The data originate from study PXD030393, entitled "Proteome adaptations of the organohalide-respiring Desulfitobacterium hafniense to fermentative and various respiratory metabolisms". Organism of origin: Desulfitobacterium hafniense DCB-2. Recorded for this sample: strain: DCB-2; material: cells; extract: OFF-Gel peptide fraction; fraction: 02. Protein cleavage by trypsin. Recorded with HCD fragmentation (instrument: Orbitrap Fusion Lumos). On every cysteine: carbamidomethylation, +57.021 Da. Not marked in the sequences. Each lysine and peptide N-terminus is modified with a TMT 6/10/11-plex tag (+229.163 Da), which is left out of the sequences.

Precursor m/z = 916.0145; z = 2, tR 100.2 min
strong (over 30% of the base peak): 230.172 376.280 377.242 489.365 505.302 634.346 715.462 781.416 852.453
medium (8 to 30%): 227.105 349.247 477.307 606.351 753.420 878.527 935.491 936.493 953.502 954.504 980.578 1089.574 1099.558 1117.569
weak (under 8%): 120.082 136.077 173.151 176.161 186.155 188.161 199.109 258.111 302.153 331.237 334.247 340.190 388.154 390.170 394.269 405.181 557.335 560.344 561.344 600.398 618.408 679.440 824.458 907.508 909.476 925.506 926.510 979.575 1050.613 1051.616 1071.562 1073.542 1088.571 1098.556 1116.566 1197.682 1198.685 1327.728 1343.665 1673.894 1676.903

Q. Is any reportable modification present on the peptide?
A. None to report.

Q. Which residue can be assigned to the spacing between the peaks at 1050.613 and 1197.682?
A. Difference 147.069, in line with phenylalanine (F) (residue mass 147.068).

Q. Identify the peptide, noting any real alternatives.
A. FQEFATYPEIK, 0.99

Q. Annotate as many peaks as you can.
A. 376.280 y1 | 489.365 y2 | 618.408 y3 | 715.462 y4 | 878.527 y5 | 979.575 y6 | 1050.613 y7 | 1197.682 y8 | 377.242 b1 | 505.302 b2 | 634.346 b3 | 781.416 b4 | 852.453 b5 | 953.502 b6 | 1116.566 b7 | 600.398 y3-H2O | 935.491 b6-H2O | 1098.556 b7-H2O | 349.247 a1 | 477.307 a2 | 606.351 a3 | 753.420 a4 | 824.458 a5 | 925.506 a6 | 1088.571 a7 | 907.508 p-NH3^2 | 199.109 PE-CO internal | 227.105 PE internal | 258.111 QE internal | 340.190 PEI internal | 390.170 YPE internal | 405.181 QEF internal | 120.082 imm. F | 136.077 imm. Y | 230.172 whole tag | 926.510 a6 M+1 | 936.493 b6-H2O M+1 | 954.504 b6 M+1 | 980.578 y6 M+1

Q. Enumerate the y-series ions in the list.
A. y1, y2, y3, y4, y5, y6, y7 and y8.